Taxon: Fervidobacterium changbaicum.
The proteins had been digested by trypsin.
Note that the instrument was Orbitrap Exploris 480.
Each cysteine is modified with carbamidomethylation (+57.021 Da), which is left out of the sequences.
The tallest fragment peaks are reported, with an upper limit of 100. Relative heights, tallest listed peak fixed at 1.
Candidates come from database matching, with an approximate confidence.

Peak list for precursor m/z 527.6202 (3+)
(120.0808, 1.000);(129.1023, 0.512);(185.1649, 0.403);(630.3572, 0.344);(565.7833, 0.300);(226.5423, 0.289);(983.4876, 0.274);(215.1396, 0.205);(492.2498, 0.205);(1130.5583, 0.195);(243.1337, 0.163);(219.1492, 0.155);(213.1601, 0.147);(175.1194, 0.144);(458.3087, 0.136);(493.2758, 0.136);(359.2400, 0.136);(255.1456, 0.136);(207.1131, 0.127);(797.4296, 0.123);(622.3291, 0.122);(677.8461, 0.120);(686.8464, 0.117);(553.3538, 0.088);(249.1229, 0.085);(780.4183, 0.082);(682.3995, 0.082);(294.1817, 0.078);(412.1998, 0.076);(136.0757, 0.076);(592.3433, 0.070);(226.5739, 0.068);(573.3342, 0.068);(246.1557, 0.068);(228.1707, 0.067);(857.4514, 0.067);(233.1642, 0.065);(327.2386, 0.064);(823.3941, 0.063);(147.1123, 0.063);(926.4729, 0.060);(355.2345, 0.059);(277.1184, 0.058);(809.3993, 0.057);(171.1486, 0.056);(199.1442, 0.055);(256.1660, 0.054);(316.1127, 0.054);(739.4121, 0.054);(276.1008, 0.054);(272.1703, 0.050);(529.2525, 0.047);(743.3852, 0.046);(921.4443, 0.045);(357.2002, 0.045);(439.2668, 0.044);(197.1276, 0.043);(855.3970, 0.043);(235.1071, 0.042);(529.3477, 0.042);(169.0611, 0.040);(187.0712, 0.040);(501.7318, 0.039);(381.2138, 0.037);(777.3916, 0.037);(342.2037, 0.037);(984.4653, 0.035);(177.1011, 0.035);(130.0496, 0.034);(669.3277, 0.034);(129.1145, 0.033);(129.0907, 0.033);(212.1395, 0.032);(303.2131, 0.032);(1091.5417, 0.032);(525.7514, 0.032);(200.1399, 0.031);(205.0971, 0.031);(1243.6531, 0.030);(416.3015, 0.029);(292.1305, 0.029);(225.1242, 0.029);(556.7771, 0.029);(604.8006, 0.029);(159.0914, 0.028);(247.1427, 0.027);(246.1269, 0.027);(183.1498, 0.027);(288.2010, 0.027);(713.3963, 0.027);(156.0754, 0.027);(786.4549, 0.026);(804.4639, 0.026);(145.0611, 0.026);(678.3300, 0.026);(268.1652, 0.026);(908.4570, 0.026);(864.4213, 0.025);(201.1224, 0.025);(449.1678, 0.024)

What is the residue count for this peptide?
A total of 15 residues.

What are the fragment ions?
120.0808 is F immonium; 129.1145 is R immonium; 175.1194 is y1; 228.1707 is b2; 246.1557 is y2; 292.1305 is int SFG; 327.2386 is b3; 359.2400 is y3; 458.3087 is y4; 525.7514 is y10-H2O++; 573.3342 is y5; 630.3572 is y6; 713.3963 is y7-CH4SO; 777.3916 is y7; 786.4549 is b8-H2O; 804.4639 is b8; 857.4514 is y9-CH4SO; 864.4213 is y8; 921.4443 is y9; 1091.5417 is y11-CH4SO

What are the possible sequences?
VKVVSFGSM(ox)GDVLAR
Probability: 99%
Lower-ranked matches: none in contention

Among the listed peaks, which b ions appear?
b2, b3 and b8.

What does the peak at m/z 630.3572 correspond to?
The peak at m/z 630.3572 comes from y6, that is, the last 6 residues (GDVLAR), charge 1+.